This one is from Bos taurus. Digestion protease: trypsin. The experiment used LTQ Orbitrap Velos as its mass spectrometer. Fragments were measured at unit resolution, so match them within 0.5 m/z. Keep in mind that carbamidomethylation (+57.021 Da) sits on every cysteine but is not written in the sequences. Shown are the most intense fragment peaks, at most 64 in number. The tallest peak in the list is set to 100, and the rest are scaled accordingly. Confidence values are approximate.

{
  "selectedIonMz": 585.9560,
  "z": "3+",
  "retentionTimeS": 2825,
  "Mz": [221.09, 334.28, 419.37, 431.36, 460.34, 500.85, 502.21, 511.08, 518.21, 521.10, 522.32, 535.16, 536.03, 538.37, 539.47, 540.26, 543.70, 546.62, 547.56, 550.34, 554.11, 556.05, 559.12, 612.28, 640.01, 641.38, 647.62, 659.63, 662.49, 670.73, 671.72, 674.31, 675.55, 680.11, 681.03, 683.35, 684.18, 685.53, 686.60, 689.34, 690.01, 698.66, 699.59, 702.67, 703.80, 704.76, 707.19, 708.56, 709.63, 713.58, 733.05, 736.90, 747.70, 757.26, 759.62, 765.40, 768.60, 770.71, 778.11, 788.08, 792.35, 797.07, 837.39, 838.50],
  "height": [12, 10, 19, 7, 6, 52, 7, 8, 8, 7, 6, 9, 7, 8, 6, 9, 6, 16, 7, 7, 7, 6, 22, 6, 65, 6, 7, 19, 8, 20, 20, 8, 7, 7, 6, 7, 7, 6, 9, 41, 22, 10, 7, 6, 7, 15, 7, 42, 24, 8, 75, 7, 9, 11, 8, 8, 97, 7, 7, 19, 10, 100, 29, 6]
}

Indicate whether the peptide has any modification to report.
None.

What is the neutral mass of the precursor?
1754.846 Da, which is the difference m/z − 1.00728 multiplied by 3.

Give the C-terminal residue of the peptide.
K, lysine.

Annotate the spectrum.
518.21 y4, 546.62 y9^2, 640.01 y11^2, 689.34 y12^2, 733.05 y13^2, 768.60 y14^2, 797.07 y15^2, 221.09 b2, 535.16 b6, 788.08 y15-H2O^2, 759.62 y6 or y14-H2O^2

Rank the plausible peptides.
YGASVGEFADKLNEQK, probability 99%

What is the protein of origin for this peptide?
ATP synthase peripheral stalk subunit b, mitochondrial (ATP5PB, P13619), residues 116 to 131.

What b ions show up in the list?
b2 and b6.